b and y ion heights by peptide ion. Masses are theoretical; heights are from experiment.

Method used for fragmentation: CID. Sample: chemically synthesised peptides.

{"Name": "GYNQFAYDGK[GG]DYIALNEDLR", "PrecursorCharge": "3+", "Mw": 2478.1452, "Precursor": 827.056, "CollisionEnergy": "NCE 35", "Mz": [1649.723, 1536.639, 1520.770, 1373.576, 1258.549, 1221.611, 1153.024, 1130.037, 1106.584, 1096.482, 1073.016, 1038.969, 1016.411, 1008.987, 974.447, 959.389, 943.521, 935.453, 917.426, 899.934, 860.884, 844.362, 830.437, 818.402, 768.823, 760.889, 759.400, 732.378, 687.291, 681.299, 646.315, 629.778, 611.309, 610.262, 553.796, 532.273, 472.264, 463.194, 415.722, 403.230, 380.203, 335.135, 288.203], "relInt": [2, 4, 1, 4, 6, 8, 21, 27, 8, 11, 9, 17, 3, 49, 12, 12, 39, 64, 15, 36, 15, 18, 47, 2, 16, 46, 95, 8, 9, 21, 100, 9, 7, 20, 3, 18, 6, 8, 5, 10, 1, 4, 28], "assignment": ["b13", "b12", "y12", "b11", "b10", "y10", "b19^2", "y18^2", "y9", "b18^2", "y17^2", "b17^2", "b9", "y16^2", "b16^2", "b8", "y8", "y15^2", "b15^2", "y14^2", "b14^2", "b7", "y7", "y13^2", "b12^2", "y12^2", "y6", "y11^2", "b11^2", "b6", "y5", "b10^2", "y10^2", "b5", "y9^2", "y4", "y8^2", "b4", "y7^2", "y3", "y6^2", "b3", "y2"]}

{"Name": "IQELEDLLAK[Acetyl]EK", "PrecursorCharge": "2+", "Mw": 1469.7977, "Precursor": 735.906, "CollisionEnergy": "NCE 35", "Mz": [1324.699, 1229.662, 1195.657, 1100.620, 1025.551, 987.536, 954.514, 858.493, 841.430, 743.466, 728.346, 679.364, 662.853, 630.382, 615.335, 613.319, 598.332, 550.814, 517.298, 484.277, 446.261, 372.237, 371.193, 276.155, 242.150], "relInt": [12, 100, 20, 41, 28, 54, 40, 42, 23, 18, 6, 14, 2, 39, 4, 14, 3, 1, 81, 14, 49, 4, 23, 8, 19], "assignment": ["b11", "y10", "b10", "y9", "b9", "y8", "b8", "y7", "b7", "y6", "b6", "y11^2", "b11^2", "y5", "y10^2", "b5", "b10^2", "y9^2", "y4", "b4", "y3", "y6^2", "b3", "y2", "b2"]}

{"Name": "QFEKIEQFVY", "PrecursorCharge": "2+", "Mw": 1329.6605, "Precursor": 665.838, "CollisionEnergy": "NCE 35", "Mz": [1149.594, 1055.541, 1050.526, 926.498, 903.457, 775.398, 685.319, 646.356, 575.301, 556.277, 533.272, 525.766, 428.218, 405.177, 388.203, 281.150, 276.134], "relInt": [4, 3, 11, 2, 7, 5, 1, 5, 100, 4, 3, 40, 4, 5, 2, 5, 2], "assignment": ["b9", "y8", "b8", "y7", "b7", "b6", "y5", "b5", "b9^2", "y4", "b4", "b8^2", "y3", "b3", "b6^2", "y2", "b2"]}

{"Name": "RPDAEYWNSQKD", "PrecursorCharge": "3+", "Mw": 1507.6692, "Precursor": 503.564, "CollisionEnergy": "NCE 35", "Mz": [940.416, 918.410, 777.353, 732.331, 688.323, 676.791, 628.265, 624.276, 591.273, 570.751, 569.268, 560.246, 535.233, 516.730, 477.230, 470.712, 459.709, 440.225, 390.198, 389.180, 369.188, 366.669, 296.140, 285.138, 262.140, 254.161, 239.119, 185.098], "relInt": [2, 7, 10, 40, 100, 4, 6, 37, 33, 9, 30, 18, 2, 41, 29, 13, 93, 6, 9, 18, 2, 22, 8, 4, 14, 6, 2, 1], "assignment": ["y7", "b7", "y6", "b6", "b11^2", "y11^2", "y10^2", "b10^2", "y5", "y9^2", "b5", "b9^2", "y8^2", "b8^2", "y4", "y7^2", "b7^2", "b4", "y3", "y6^2", "b3", "b6^2", "y5^2", "b5^2", "y2", "b2", "y4^2", "b3^2"]}

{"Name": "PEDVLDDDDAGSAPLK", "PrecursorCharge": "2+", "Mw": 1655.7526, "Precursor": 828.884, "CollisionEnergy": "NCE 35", "Mz": [1559.707, 1510.654, 1430.665, 1315.638, 1300.518, 1229.480, 1216.569, 1142.448, 1103.485, 1085.427, 1014.390, 988.458, 899.363, 873.431, 784.336, 780.357, 758.404, 715.836, 669.309, 658.322, 643.377, 608.788, 572.340, 554.282, 552.246, 515.319, 494.733, 441.198, 437.219, 428.287, 379.706, 357.250, 342.130, 260.197], "relInt": [2, 2, 13, 10, 8, 4, 56, 2, 100, 7, 12, 55, 9, 27, 21, 3, 19, 3, 43, 3, 25, 3, 10, 23, 2, 3, 1, 27, 4, 7, 1, 17, 37, 1], "assignment": ["y15", "b15", "y14", "y13", "b13", "b12", "y12", "b11", "y11", "b10", "b9", "y10", "b8", "y9", "b7", "y15^2", "y8", "y14^2", "b6", "y13^2", "y7", "y12^2", "y6", "b5", "y11^2", "y5", "y10^2", "b4", "y9^2", "y4", "y8^2", "y3", "b3", "y2"]}

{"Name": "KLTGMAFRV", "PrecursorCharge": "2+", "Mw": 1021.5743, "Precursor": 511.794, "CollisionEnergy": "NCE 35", "Mz": [905.503, 894.487, 781.403, 749.401, 680.355, 623.333, 602.333, 531.296, 492.293, 453.255, 447.747, 421.256, 400.255, 391.205, 375.204, 343.234, 274.187, 242.186], "relInt": [4, 51, 100, 1, 27, 7, 2, 3, 12, 30, 2, 6, 2, 2, 2, 5, 2, 12], "assignment": ["b8", "y8", "y7", "b7", "y6", "y5", "b6", "b5", "y4", "b8^2", "y8^2", "y3", "b4", "y7^2", "b7^2", "b3", "y2", "b2"]}

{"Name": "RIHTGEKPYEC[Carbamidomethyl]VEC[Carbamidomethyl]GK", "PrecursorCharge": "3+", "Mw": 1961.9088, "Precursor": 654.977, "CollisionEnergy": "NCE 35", "Mz": [1211.617, 1141.465, 1082.574, 1044.412, 919.511, 908.909, 903.911, 881.349, 880.398, 847.369, 822.458, 800.383, 778.840, 752.307, 735.862, 728.316, 699.805, 694.363, 686.327, 635.284, 606.312, 592.276, 571.236, 565.320, 541.791, 508.299, 493.208, 460.259, 411.733, 407.251, 364.165, 347.685, 283.164, 270.192, 204.134], "relInt": [2, 54, 1, 13, 3, 5, 4, 42, 12, 3, 85, 33, 10, 26, 7, 3, 2, 55, 6, 18, 25, 13, 100, 9, 10, 8, 12, 13, 23, 12, 21, 3, 2, 4, 4], "assignment": ["b10", "y9", "b9", "y8", "b8", "b15^2", "y15^2", "y7", "b14^2", "y14^2", "b7", "b13^2", "y13^2", "y6", "b12^2", "y12^2", "y11^2", "b6", "b11^2", "y10^2", "b10^2", "y5", "y9^2", "b5", "b9^2", "b4", "y4", "b8^2", "b7^2", "b3", "y3", "b6^2", "b5^2", "b2", "y2"]}

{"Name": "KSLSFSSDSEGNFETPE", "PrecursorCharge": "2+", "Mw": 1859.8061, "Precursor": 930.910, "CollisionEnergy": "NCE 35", "Mz": [1616.708, 1532.602, 1515.660, 1445.570, 1386.617, 1298.502, 1239.549, 1211.470, 1125.506, 1124.438, 1068.484, 1009.411, 939.442, 922.379, 857.384, 852.410, 808.857, 793.336, 758.334, 737.383, 650.351, 622.272, 563.319, 475.203, 416.250, 346.161], "relInt": [100, 3, 36, 2, 12, 8, 12, 3, 3, 2, 14, 6, 2, 23, 7, 8, 29, 6, 3, 4, 5, 3, 8, 2, 2, 15], "assignment": ["b15", "y14", "b14", "y13", "b13", "y12", "b12", "y11", "b11", "y10", "b10", "y9", "b9", "y8", "b16^2", "b8", "b15^2", "y7", "b14^2", "b7", "b6", "y5", "b5", "y4", "b4", "y3"]}

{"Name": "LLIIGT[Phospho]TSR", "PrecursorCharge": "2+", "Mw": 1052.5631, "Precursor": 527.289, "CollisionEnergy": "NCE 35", "Mz": [940.486, 879.459, 827.402, 792.427, 714.318, 601.234, 544.213, 510.365, 470.747, 453.344, 414.205, 363.199, 357.663, 340.259, 272.610, 262.151, 227.175, 175.119], "relInt": [2, 1, 91, 6, 100, 95, 8, 15, 11, 30, 91, 6, 2, 60, 3, 7, 73, 2], "assignment": ["y8", "b8", "y7", "b7", "y6", "y5", "y4", "b5", "y8^2", "b4", "y7^2", "y3", "y6^2", "b3", "y4^2", "y2", "b2", "y1"]}

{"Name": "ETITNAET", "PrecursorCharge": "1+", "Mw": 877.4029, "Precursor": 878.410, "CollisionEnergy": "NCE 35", "Mz": [759.352, 648.320, 630.309, 559.272, 535.236, 445.229, 434.188], "relInt": [100, 10, 45, 11, 23, 1, 5], "assignment": ["b7", "y6", "b6", "b5", "y5", "b4", "y4"]}

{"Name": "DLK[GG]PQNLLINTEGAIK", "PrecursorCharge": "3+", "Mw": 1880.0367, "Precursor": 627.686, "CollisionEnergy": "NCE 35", "Mz": [1185.684, 1149.663, 1036.579, 958.557, 923.495, 883.512, 867.973, 845.473, 826.970, 811.431, 810.410, 775.912, 747.402, 732.389, 705.901, 696.367, 682.880, 618.346, 593.346, 575.335, 568.309, 536.324, 518.793, 517.298, 479.782, 471.256, 462.251, 423.240, 405.709, 388.255, 366.698, 309.676, 260.197, 229.118], "relInt": [1, 5, 16, 25, 8, 8, 11, 69, 34, 16, 6, 5, 8, 59, 100, 11, 20, 40, 8, 46, 7, 8, 52, 15, 8, 87, 33, 15, 2, 5, 2, 2, 5, 6], "assignment": ["y11", "b9", "b8", "y9", "b7", "y15^2", "b15^2", "y8", "y14^2", "b14^2", "b6", "b13^2", "b12^2", "y7", "y13^2", "b5", "b11^2", "y6", "y11^2", "b9^2", "b4", "y10^2", "b8^2", "y5", "y9^2", "b3", "b7^2", "y8^2", "b6^2", "y4", "y7^2", "y6^2", "y2", "b2"]}

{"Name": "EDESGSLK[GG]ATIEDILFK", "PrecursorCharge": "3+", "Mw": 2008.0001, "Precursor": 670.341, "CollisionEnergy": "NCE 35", "Mz": [1132.512, 1049.588, 1031.464, 978.551, 960.427, 940.486, 931.955, 882.973, 877.503, 858.420, 818.451, 801.878, 774.935, 764.419, 746.424, 745.336, 718.289, 702.909, 687.823, 646.366, 635.376, 623.302, 605.205, 566.759, 525.297, 520.349, 518.173, 516.236, 489.779, 480.717, 461.151, 439.255, 407.265, 382.713, 374.119, 294.181, 245.077], "relInt": [1, 14, 3, 23, 2, 2, 1, 20, 42, 6, 26, 1, 24, 100, 9, 2, 5, 8, 2, 24, 22, 8, 37, 4, 7, 6, 2, 5, 10, 3, 1, 12, 8, 1, 3, 13, 2], "assignment": ["b10", "y9", "b9", "y8", "b8", "y16^2", "b16^2", "y15^2", "y7", "b15^2", "y14^2", "b14^2", "y13^2", "y6", "y12^2", "b13^2", "b7", "y11^2", "b12^2", "y10^2", "y5", "b11^2", "b6", "b10^2", "y9^2", "y4", "b5", "b9^2", "y8^2", "b8^2", "b4", "y7^2", "y3", "y6^2", "b3", "y2", "b2"]}